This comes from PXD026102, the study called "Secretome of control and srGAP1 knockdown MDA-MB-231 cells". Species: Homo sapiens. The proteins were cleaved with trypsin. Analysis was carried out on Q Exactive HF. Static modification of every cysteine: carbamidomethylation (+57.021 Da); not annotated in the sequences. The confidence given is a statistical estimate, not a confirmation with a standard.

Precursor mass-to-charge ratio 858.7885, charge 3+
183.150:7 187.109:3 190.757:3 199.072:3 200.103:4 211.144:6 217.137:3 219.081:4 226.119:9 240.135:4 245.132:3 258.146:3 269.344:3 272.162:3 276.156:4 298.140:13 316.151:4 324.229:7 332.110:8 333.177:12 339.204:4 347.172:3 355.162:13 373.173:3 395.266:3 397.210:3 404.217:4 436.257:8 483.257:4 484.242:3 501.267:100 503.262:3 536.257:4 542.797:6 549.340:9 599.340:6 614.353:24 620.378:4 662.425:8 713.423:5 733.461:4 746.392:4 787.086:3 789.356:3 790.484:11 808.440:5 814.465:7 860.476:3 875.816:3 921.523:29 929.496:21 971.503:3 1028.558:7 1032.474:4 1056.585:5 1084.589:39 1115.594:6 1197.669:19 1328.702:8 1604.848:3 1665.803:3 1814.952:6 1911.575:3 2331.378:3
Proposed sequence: LPQPLIAGMYLMMSVDTVIPAGEK [99%]
Mods: none
Monoisotopic mass: 2573.3307 Da
Precursor error: +5.0 ppm
Bonds covered: 21 of 23
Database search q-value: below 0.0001
Measured neutral mass: 2573.344 Da
Annotated peaks: 183.150 is a2, 187.109 is internal SV, 211.144 is b2, 217.137 is internal LM-CO, 219.081 is internal MS, 226.119 is internal PQ, 245.132 is internal LM, 258.146 is y2-H2O, 276.156 is y2, 316.151 is y3-NH3, 324.229 is internal PLI, 333.177 is y3, 339.204 is b3, 355.162 is internal PAGE, 395.266 is internal PLIA, 404.217 is y4, 436.257 is b4, 483.257 is y5-H2O, 484.242 is y5-NH3, 501.267 is y5, 549.340 is b5, 614.353 is y6, 620.378 is internal PQPLIA, 662.425 is b6, 713.423 is y7, 733.461 is b7, 790.484 is b8, 814.465 is y8, 921.523 is b9, 929.496 is y9, 1028.558 is y10, 1084.589 is b10, 1115.594 is y11, 1197.669 is b11, 1328.702 is b12